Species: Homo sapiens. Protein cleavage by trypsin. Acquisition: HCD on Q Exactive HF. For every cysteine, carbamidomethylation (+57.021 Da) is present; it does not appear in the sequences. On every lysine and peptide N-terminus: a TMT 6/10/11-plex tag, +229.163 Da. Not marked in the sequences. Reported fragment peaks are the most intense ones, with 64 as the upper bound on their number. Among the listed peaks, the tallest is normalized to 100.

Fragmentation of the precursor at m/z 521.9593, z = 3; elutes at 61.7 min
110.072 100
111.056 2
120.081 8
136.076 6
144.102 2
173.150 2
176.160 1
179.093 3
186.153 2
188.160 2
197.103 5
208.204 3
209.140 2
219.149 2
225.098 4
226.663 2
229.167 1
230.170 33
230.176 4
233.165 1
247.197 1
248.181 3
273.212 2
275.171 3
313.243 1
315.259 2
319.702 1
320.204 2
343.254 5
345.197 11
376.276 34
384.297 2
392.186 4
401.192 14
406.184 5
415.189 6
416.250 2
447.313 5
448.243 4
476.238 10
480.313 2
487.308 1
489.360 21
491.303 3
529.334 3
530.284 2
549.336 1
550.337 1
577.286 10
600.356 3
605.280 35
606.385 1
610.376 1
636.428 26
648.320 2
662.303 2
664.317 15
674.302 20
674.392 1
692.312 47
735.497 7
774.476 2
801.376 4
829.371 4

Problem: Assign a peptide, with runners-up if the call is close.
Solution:
* DMESHVFLK (confidence 0.99)

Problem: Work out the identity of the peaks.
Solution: y1 at 376.276 | y2 at 489.360 | y3 at 636.428 | y4 at 735.497 | b1 at 345.197 | b2 at 476.238 | b3 at 605.280 | b4 at 692.312 | b5 at 829.371 | b5++ at 415.189 | b4-H2O at 674.302 | b5-H2O++ at 406.184 | a2 at 448.243 | a3 at 577.286 | a4 at 664.317 | a5 at 801.376 | int(SH-CO) at 197.103 | int(SH) at 225.098 | imm H at 110.072 | imm F at 120.081 | tag ion at 230.170

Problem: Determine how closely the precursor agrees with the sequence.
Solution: +1.8 ppm, based on a calculated m/z of 521.9584.